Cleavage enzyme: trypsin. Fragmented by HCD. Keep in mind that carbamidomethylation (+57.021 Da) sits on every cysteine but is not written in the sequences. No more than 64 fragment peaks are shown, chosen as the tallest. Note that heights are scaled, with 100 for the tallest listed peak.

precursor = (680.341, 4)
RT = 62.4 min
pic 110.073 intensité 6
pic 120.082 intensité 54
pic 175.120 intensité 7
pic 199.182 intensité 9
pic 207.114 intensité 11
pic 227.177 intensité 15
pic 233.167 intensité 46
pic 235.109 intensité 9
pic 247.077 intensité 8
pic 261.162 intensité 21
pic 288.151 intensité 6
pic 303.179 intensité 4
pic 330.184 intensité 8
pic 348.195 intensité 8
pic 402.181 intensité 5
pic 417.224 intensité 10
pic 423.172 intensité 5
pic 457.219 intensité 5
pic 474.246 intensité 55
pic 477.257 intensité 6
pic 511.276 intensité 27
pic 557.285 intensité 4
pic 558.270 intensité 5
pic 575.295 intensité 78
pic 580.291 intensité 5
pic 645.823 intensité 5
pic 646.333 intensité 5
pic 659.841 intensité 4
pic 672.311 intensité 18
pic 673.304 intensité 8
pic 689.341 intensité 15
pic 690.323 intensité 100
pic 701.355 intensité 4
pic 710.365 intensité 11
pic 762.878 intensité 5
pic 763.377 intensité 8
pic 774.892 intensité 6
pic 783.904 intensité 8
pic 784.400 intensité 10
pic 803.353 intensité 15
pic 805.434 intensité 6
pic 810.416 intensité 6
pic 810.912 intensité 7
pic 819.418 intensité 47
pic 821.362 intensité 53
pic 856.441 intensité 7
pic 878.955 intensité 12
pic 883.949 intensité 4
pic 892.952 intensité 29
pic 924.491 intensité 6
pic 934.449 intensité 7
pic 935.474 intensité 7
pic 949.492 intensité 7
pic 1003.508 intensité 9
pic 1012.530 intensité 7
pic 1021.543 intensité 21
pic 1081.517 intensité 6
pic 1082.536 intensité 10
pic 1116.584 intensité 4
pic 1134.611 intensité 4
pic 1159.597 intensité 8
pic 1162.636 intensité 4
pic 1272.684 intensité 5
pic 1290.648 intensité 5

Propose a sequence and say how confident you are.
FLSFMGVGKDVHTFAFIMDTGNQR (prob. 99%)

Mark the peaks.
690.32 = y6, 575.30 = y5, 474.25 = y4, 120.08 = imm F, 821.36 = y7, 819.42 = b15 2+, 233.17 = a2, 892.95 = b16 2+, 261.16 = b2, 672.31 = y6-H2O, 803.35 = y7-H2O, 207.11 = int. SF-CO, 710.37 = b13 2+, 1082.54 = b10, 784.40 = b14 2+ iso1, 417.22 = y3, 235.11 = int. SF, 783.90 = b14 2+, 348.20 = b3, 330.18 = b3-H2O, 247.08 = int. MD, 949.49 = b17 2+, 175.12 = y1, 934.45 = y8, 810.91 = b15-NH3 2+, 810.42 = b15-H2O 2+, 1081.52 = y9, 110.07 = imm H, 288.15 = y5 2+, 774.89 = b14-H2O 2+, 477.26 = b4-H2O, 558.27 = y5-NH3, 457.22 = y4-NH3, 423.17 = int. SFMG, 402.18 = y7-H2O 2+, 883.95 = b16-H2O 2+, 659.84 = b12 2+, 557.29 = y5-H2O, 701.36 = b13-H2O 2+, 303.18 = y2

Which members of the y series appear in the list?
y1, y2, y3, y4, y5, y6, y7, y8 and y9.

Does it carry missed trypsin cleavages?
Count: 1. Location: after K9.